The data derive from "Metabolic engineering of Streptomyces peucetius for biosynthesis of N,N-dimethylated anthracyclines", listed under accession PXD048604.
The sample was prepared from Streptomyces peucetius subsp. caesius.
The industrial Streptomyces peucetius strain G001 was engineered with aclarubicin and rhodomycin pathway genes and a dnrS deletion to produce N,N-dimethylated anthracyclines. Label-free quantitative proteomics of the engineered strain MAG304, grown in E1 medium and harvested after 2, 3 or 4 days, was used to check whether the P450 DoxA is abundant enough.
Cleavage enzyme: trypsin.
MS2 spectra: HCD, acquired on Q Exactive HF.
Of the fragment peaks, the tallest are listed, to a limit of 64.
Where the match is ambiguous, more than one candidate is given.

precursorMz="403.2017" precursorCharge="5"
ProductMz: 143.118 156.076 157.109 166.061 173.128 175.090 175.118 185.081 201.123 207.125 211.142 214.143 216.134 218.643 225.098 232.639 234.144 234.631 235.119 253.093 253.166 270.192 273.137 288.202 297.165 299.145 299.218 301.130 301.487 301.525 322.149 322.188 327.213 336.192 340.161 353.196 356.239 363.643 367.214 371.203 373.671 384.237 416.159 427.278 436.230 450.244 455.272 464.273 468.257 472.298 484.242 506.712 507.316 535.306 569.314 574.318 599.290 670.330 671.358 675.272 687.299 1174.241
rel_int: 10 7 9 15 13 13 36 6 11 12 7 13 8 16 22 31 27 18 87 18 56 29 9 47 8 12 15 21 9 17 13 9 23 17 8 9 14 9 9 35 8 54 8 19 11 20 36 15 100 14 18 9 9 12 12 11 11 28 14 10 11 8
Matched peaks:
234.144 → y2 +SK
371.203 → y3 +H
468.257 → y4 +P
234.631 → y4++
599.290 → y5 +M
670.330 → y6 +A
270.192 → b2 +LR
384.237 → b3 +N
455.272 → b4 +A
569.314 → b5 +N
216.134 → y2-H2O
353.196 → y3-H2O
450.244 → y4-H2O
484.242 → y9-H2O++
253.166 → b2-NH3
356.239 → a3
427.278 → a4
173.128 → internal-TV-CO
201.123 → internal-TV
207.125 → internal-PH-CO
225.098 → internal-HS
235.119 → internal-PH
253.093 → internal-HD
301.130 → internal-YH
322.149 → internal-PHS
416.159 → internal-YHD
Proposed peptide: LRNANSAYHDTVAMPHSK
Chance of being right: 99%
Close rivals: none found
PTMs: none; Monoisotopic mass: 2010.9694 Da; Backbone bonds with an ion: 9 of 17